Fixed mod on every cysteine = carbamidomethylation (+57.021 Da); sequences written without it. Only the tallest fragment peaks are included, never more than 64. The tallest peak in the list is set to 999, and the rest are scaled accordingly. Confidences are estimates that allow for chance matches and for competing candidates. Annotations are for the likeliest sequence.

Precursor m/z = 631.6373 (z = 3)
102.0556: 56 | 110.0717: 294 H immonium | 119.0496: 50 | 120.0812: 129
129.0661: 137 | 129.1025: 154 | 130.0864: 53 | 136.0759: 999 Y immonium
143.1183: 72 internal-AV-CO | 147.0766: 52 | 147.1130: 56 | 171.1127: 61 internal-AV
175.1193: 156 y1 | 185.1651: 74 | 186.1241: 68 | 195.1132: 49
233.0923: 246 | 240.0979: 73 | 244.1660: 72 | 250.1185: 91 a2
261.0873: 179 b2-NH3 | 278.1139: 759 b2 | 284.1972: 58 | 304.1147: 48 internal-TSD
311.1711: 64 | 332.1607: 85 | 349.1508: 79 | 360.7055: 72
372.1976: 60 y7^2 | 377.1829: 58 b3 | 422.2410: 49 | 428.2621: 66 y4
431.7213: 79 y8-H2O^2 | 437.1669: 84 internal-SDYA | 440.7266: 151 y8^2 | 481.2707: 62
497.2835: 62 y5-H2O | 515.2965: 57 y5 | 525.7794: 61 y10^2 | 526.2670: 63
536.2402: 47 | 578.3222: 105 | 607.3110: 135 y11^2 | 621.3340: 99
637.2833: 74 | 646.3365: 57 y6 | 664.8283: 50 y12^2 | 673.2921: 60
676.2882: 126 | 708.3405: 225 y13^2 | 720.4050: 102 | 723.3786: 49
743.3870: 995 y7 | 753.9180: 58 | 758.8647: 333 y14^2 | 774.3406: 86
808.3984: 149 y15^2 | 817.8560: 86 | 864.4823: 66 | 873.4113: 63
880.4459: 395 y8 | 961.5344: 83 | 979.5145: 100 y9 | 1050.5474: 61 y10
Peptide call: YNVTSDYAVHPMSPVGR (0.99)
Modified residues: none; Elemental formula: C83H125N23O26S; Bonds covered: 13 of 16; Order not shown by the fragments: Y1-N2, P14-G16

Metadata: The specimen is from Homo sapiens. Dissociation method: HCD.